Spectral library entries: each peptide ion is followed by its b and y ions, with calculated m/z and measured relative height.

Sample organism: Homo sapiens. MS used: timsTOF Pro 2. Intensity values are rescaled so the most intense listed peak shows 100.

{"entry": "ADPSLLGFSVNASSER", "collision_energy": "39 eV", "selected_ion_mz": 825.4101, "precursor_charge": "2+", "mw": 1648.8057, "peak_list": [[478.226, 95, "y4"], [484.240, 79, "b5"], [549.263, 62, "y5"], [597.324, 100, "b6"], [654.346, 58, "b7"], [663.306, 45, "y6"], [762.374, 31, "y7"], [801.414, 36, "b8"], [849.406, 56, "y8"], [996.474, 69, "y9"], [1053.496, 49, "y10"], [1166.580, 42, "y11"], [1172.595, 49, "b12"], [1463.749, 41, "y14"]]}

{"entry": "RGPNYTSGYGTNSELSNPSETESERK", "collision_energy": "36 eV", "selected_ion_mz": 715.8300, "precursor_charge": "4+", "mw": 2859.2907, "peak_list": [[303.214, 49, "y2"], [345.172, 63, "b6++"], [417.199, 72, "b8++"], [425.226, 82, "b4"], [483.230, 86, "y8++"], [519.289, 25, "y4"], [527.241, 46, "b10++"], [531.757, 100, "y9++"], [588.289, 37, "b5"], [588.778, 20, "y10++"], [632.294, 41, "y11++"], [688.836, 47, "y12++"], [689.337, 44, "b6"], [749.379, 45, "y6"], [753.358, 20, "y13++"], [776.369, 14, "b7"], [796.874, 80, "y14++"], [833.390, 85, "b8"], [853.895, 60, "y15++"], [878.421, 59, "y7"], [932.930, 87, "y17++"], [948.430, 63, "b18++"], [965.453, 46, "y8"], [996.453, 40, "b9"], [1042.972, 70, "y19++"], [1053.475, 58, "b10"], [1056.467, 44, "b20++"], [1062.506, 63, "y9"], [1086.488, 86, "y20++"], [1137.012, 35, "y21++"], [1154.522, 17, "b11"], [1176.549, 28, "y10"], [1263.581, 40, "y11"]]}

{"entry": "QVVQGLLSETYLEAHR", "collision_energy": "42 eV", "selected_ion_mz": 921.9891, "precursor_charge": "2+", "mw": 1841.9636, "peak_list": [[312.178, 67, "y2"], [327.203, 54, "b3"], [383.215, 37, "y3"], [455.261, 20, "b4"], [512.258, 29, "y4"], [512.283, 28, "b5"], [625.342, 32, "y5"], [625.367, 56, "b6"], [738.451, 57, "b7"], [788.405, 42, "y6"], [889.453, 31, "y7"], [1018.495, 25, "y8"], [1055.573, 27, "b10"], [1105.527, 100, "y9"], [1218.611, 78, "y10"], [1218.636, 32, "b11"], [1331.695, 28, "y11"], [1331.721, 42, "b12"], [1388.717, 33, "y12"], [1516.775, 41, "y13"], [1615.844, 50, "y14"]]}

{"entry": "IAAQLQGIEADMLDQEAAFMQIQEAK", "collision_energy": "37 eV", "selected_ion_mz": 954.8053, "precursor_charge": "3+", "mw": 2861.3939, "peak_list": [[218.150, 60, "y2"], [475.251, 61, "y4"], [568.792, 66, "y10++"], [588.335, 78, "y5"], [625.367, 59, "b6"], [682.388, 25, "b7"], [697.343, 89, "y12++"], [716.394, 100, "y6"], [795.472, 54, "b8"], [847.434, 40, "y7"], [924.515, 17, "b9"], [994.503, 58, "y8"], [995.552, 72, "b10"], [1065.540, 25, "y9"], [1110.579, 60, "b11"], [1136.577, 45, "y10"], [1241.620, 54, "b12"], [1265.620, 80, "y11"]]}

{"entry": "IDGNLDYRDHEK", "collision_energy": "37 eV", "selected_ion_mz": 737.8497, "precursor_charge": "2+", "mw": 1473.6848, "peak_list": [[400.183, 80, "b4"], [413.214, 62, "y3"], [513.267, 67, "b5"], [528.241, 39, "y4"], [628.294, 94, "b6"], [684.342, 91, "y5"], [847.406, 100, "y6"], [962.433, 60, "y7"], [1062.485, 77, "b9"], [1199.544, 44, "b10"], [1328.587, 98, "b11"]]}

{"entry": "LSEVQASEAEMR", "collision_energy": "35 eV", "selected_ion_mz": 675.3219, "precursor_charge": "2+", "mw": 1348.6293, "peak_list": [[306.159, 57, "y2"], [330.166, 56, "b3"], [429.234, 74, "b4"], [435.202, 43, "y3"], [506.239, 41, "y4"], [557.293, 46, "b5"], [628.330, 34, "b6"], [635.282, 53, "y5"], [722.314, 74, "y6"], [793.351, 71, "y7"], [921.409, 100, "y8"], [1020.478, 43, "y9"], [1149.521, 44, "y10"], [1236.552, 33, "y11"]]}

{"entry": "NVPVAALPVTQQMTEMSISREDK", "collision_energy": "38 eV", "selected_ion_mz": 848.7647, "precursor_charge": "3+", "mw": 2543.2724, "peak_list": [[311.171, 32, "b3"], [410.240, 62, "b4"], [481.277, 65, "b5"], [483.240, 57, "y8++"], [547.761, 68, "y9++"], [552.314, 16, "b6"], [665.398, 55, "b7"], [747.400, 14, "y6"], [834.432, 23, "y7"], [842.387, 51, "y14++"], [940.448, 67, "y16++"], [996.990, 18, "y17++"], [1032.509, 47, "y18++"], [1068.027, 53, "y19++"], [1094.515, 33, "y9"], [1117.561, 49, "y20++"], [1166.088, 100, "y21++"], [1199.591, 30, "b22++"], [1218.684, 71, "b12"], [1326.603, 33, "y11"]]}

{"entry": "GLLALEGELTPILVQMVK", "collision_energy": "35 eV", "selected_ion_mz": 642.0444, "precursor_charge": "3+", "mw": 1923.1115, "peak_list": [[355.234, 100, "b4"], [464.288, 69, "y8++"], [468.318, 43, "b5"], [505.280, 31, "y4"], [604.349, 52, "y5"], [717.433, 36, "y6"], [783.425, 35, "b8"], [877.510, 32, "y16++"], [896.509, 93, "b9"], [927.570, 50, "y8"]]}

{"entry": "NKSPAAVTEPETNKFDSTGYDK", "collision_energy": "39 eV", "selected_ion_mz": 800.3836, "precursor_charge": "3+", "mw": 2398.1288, "peak_list": [[214.119, 68, "b4++"], [285.156, 52, "b6++"], [427.230, 79, "b4"], [498.261, 35, "b10++"], [498.267, 64, "b5"], [569.304, 41, "b6"], [670.304, 51, "y6"], [915.923, 45, "y16++"], [951.442, 64, "y17++"], [987.974, 100, "b19++"]]}

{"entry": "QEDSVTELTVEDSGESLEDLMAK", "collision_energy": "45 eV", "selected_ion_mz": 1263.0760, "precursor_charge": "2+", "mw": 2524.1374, "peak_list": [[460.167, 57, "b4"], [559.236, 40, "b5"], [660.284, 55, "b6"], [706.344, 51, "y6"], [789.326, 100, "b7"], [902.410, 44, "b8"], [1003.458, 65, "b9"], [1102.526, 22, "b10"], [1179.556, 47, "y11"], [1231.569, 58, "b11"], [1294.583, 26, "y12"], [1423.626, 50, "y13"]]}

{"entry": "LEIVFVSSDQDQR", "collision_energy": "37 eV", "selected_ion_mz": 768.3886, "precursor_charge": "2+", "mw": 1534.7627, "peak_list": [[356.218, 96, "b3"], [748.322, 55, "y6"], [835.354, 96, "y7"], [934.422, 39, "y8"], [1081.491, 100, "y9"], [1180.559, 64, "y10"]]}